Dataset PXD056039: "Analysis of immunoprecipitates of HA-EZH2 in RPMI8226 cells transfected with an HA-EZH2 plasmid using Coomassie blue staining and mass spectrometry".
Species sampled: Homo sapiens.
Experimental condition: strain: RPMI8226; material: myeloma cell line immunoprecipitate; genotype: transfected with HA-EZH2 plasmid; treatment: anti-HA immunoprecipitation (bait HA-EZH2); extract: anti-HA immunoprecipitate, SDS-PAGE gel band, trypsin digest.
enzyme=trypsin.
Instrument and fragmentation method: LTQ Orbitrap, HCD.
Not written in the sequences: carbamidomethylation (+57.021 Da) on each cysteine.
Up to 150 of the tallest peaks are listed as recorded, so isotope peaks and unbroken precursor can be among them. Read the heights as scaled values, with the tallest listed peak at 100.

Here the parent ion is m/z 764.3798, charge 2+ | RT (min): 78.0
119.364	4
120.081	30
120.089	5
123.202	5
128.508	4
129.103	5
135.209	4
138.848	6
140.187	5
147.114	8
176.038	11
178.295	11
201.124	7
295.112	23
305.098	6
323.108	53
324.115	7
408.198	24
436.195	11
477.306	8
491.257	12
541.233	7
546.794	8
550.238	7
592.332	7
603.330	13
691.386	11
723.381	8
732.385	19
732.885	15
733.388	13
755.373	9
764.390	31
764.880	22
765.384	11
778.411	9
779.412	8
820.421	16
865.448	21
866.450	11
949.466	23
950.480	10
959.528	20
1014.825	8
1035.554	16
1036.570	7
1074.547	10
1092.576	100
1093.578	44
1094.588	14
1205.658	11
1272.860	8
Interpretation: [+27.9949]-M[+15.9949]FIGGLSWDTTKK - 0.90
Elemental formula: C69H106N16O21S
Precursor error: +0.7 ppm
Explained intensity: 67%
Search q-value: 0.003
Species: Homo sapiens
Neutral mass: 1526.745 Da
Residues whose order the peaks leave open: T10-K12
Identified fragments:
mz,ion
147.114,y1
477.306,y4
592.332,y5
778.411,y6
865.448,y7
1035.554,y9
1092.576,y10
546.794,y10^2+
1205.658,y11
603.330,y11^2+
176.038,b1
323.108,b2
436.195,b3
550.238,b5
129.103,y1-18
305.098,b2-18
295.112,a2
408.198,a3
732.385,parent-64^2+
755.373,parent-18^2+
201.124,int(LS)
120.081,immonium F
732.885,parent-64^2+ iso1
733.388,parent-64^2+ iso2
779.412,y6 iso1
866.450,y7 iso1
1093.578,y10 iso1
1094.588,y10 iso2